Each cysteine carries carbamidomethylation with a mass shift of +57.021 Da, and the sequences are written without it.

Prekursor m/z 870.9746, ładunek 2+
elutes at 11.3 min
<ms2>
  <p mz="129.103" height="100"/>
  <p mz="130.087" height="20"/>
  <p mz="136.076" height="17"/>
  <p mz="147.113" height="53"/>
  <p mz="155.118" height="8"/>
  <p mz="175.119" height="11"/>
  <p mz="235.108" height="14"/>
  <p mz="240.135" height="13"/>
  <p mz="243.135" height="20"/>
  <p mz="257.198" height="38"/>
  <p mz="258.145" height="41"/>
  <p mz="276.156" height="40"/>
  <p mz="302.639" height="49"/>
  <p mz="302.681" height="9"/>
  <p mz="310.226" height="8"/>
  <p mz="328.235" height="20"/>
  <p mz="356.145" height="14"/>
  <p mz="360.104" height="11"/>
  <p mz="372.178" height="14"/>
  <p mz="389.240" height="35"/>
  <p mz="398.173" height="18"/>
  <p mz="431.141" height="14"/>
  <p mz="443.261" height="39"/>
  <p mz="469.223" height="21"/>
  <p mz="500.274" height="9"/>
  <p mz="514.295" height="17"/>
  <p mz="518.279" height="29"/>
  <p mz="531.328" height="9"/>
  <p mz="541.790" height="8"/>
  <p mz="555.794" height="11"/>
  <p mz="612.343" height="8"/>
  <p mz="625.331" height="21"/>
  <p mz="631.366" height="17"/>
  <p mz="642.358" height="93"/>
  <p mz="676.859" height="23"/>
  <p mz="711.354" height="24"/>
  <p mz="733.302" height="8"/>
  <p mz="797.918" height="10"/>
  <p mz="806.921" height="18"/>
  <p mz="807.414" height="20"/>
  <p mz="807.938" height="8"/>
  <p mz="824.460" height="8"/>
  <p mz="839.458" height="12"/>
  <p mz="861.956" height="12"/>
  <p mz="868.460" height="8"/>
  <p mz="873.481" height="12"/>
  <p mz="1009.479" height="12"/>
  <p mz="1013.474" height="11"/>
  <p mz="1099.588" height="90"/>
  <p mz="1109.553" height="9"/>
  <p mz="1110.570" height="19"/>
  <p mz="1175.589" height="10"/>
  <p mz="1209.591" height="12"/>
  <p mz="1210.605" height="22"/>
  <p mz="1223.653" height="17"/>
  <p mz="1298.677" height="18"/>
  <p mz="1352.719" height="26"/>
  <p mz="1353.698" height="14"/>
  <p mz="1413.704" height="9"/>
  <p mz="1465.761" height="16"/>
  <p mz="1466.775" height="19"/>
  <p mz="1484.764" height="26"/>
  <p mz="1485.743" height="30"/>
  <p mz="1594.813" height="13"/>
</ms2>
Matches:
  KKADAQPEEIIEIEK: firm, 99%
Modified residues: none
Elemental formula: C76H129N19O27
Bonds covered: 12 of 14
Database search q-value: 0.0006
From protein: Small ribosomal subunit protein bS20c (LOC100837078, I1HQD2)
Precursor neutral mass: 1739.935 Da
Order not fixed by the main ion series: P7-E8, E9-I10
Marked peaks:
147.113 → y1
276.156 → y2
389.240 → y3
518.279 → y4
631.366 → y5
873.481 → y7
1099.588 → y9
1298.677 → y11
1413.704 → y12
1484.764 → y13
806.921 → y14++
257.198 → b2
328.235 → b3
443.261 → b4
514.295 → b5
642.358 → b6
868.460 → b8
1110.570 → b10
555.794 → b10++
1223.653 → b11
612.343 → b11++
1352.719 → b12
676.859 → b12++
1465.761 → b13
1594.813 → b14
797.918 → b14++
129.103 → y1-H2O
130.087 → y1-NH3
258.145 → y2-H2O
500.274 → y4-H2O
541.790 → y9-NH3++
1210.605 → y10-NH3
310.226 → b3-H2O
625.331 → b6-NH3
861.956 → precursor-H2O++
243.135 → internal-EI
356.145 → internal-PEE
372.178 → internal-EEI
711.354 → internal-PEEIIE
1466.775 → b13 M+1

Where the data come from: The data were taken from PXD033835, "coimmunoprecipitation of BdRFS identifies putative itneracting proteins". The sample was taken from Brachypodium distachyon. The peptides come from proteins digested with trypsin. Fragmentation was carried out by HCD, with Q Exactive HF as the instrument.